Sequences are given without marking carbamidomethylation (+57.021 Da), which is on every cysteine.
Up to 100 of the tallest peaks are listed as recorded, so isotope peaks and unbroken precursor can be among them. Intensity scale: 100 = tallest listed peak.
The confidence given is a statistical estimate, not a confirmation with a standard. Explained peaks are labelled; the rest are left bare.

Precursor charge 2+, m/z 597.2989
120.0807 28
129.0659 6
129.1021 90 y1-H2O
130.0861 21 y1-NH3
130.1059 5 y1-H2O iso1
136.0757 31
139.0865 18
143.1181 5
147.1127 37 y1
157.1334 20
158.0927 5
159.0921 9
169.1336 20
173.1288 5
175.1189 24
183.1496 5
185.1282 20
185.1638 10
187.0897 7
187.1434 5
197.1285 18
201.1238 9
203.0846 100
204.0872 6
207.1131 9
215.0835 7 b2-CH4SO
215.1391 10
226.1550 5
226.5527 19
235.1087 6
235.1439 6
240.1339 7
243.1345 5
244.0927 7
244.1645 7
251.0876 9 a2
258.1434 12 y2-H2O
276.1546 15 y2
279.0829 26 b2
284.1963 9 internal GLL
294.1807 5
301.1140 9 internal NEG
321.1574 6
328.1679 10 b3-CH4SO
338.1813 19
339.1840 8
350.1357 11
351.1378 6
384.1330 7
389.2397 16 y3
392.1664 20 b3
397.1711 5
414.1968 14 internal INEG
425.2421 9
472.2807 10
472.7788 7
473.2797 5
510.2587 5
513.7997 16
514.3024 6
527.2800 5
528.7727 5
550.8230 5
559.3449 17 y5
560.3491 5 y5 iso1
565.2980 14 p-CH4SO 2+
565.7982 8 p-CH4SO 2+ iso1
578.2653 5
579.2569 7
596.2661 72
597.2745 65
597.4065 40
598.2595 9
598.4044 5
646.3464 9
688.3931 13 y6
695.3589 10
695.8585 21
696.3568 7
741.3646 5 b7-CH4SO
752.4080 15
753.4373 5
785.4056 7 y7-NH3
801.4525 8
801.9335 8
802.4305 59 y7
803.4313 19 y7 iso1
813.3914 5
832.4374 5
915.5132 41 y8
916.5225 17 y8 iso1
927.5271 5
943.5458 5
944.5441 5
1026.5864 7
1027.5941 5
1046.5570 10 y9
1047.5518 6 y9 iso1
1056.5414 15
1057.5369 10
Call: M[+15.9949]MINEGLLEK (prob. 90%); else MM[+15.9949]INEGLLEK (prob. 5%)
Too few site-determining ions to place the modification firmly.
Theoretical neutral mass: 1192.5832 Da | Explained intensity: 36% | Cleavages seen: 8 of 9 | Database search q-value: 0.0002 | Source protein: Spermidine/putrescine-binding periplasmic protein (Ferpe_1698, H9UE12) | Taxon: Fervidobacterium pennivorans | Order taken from the database: G6-L7

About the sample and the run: Origin (species): Fervidobacterium pennivorans DSM 9078. The sample: strain: DSM 9078; genome: CP003260. Protein digestion was performed with trypsin. Data were collected on Orbitrap Exploris 480.